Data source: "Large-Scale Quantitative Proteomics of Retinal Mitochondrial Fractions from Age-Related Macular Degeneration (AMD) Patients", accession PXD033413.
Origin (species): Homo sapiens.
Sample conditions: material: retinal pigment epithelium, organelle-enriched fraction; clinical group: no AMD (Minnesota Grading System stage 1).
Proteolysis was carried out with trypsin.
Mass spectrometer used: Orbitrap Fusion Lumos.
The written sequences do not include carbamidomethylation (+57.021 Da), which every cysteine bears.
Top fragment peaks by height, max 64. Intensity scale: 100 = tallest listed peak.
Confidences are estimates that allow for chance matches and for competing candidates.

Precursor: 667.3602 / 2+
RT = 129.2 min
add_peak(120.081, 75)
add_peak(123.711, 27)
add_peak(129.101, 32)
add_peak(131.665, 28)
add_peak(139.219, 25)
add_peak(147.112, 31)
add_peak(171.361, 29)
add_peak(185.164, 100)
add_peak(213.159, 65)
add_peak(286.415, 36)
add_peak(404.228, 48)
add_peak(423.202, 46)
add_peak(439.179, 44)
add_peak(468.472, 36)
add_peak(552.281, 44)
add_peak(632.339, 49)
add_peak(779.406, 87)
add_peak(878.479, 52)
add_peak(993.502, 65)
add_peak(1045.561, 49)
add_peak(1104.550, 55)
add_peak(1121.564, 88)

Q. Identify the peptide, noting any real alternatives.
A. {"VLQDVFLDWAK": "99%"}

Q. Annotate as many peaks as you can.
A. a2+ 185.164 | y9+ 1121.564 | y6+ 779.406 | imm(F) 120.081 | y8+ 993.502 | b2+ 213.159 | y7+ 878.479 | y5+ 632.339 | y3+ 404.228 | y9-H2O++ 552.281 | y1-H2O+ 129.101 | y1+ 147.112